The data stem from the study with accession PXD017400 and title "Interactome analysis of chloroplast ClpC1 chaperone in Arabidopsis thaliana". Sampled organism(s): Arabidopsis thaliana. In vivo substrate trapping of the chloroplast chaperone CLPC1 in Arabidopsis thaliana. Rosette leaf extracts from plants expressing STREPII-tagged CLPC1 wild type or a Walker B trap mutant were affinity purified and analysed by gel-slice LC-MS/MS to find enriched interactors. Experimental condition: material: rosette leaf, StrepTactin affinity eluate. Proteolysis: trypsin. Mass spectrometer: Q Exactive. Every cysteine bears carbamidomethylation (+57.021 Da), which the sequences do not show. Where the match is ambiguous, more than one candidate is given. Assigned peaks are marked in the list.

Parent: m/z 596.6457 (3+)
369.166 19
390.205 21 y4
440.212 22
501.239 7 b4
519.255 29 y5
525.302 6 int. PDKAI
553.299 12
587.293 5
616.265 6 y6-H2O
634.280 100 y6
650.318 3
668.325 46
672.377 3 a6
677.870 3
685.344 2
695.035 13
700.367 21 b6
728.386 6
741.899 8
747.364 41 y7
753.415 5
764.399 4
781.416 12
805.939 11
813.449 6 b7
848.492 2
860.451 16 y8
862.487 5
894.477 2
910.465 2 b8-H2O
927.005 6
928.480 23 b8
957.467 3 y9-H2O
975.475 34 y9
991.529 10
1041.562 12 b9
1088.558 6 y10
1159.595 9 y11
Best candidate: (+27.99)-FLPDKAIDLIDEAGSR (toss-up) or FLPDK(+27.99)AIDLIDEAGSR (long shot)
Precursor neutral mass: 1786.915 Da